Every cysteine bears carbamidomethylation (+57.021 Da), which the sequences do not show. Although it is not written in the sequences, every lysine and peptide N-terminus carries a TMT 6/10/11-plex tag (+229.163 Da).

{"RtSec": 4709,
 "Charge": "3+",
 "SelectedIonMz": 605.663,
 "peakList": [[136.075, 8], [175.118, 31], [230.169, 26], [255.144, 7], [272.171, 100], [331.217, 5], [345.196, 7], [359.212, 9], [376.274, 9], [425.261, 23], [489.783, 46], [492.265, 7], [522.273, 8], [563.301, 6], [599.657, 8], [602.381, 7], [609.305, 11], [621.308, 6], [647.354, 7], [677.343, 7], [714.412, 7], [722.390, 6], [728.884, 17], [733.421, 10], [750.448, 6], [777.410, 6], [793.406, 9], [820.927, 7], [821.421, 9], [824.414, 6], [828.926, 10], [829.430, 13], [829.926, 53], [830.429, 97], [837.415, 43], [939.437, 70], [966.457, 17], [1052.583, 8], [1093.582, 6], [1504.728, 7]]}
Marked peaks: 175.118 is y1 +R, 750.448 is y4 +MKS, 425.261 is y5²⁺ +V, 489.783 is y6²⁺ +E, 1093.582 is y7 +D, 647.354 is y9²⁺ +SL, 728.884 is y10²⁺ +Y, 359.212 is b1 +E, 522.273 is b2 +Y, 609.305 is b3 +S, 722.390 is b4 +L, 837.415 is b5 +D, 966.457 is b6 +E, 777.410 is b9²⁺ +VMK, 820.927 is b10²⁺ +S, 602.381 is y3-NH3, 733.421 is y4-NH3, 331.217 is a1, 599.657 is p-H2O³⁺, 136.075 is imm(Y), 230.169 is tag ion
Potential peptides:
1. EYSLDEVMKSR (0.99)
Mods: only the fixed ones
Share of listed intensity explained: 41%
Cleavages seen: 9 of 10
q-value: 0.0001
Source protein: Sterol carrier protein 2 (SCP2, A0ABI7ZBT2)
Position in protein: 221-231
Protein's organism: Felis catus
Measured neutral mass: 1813.967 Da

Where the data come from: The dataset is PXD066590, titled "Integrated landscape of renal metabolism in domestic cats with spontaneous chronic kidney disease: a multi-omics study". Sample species: Felis catus. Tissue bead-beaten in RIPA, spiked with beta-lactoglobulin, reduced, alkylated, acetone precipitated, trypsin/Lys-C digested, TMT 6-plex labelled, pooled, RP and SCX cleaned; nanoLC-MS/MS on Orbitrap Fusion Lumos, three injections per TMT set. Sample details: material: kidney cortex. Protease: trypsin. Source instrument: Orbitrap Fusion Lumos.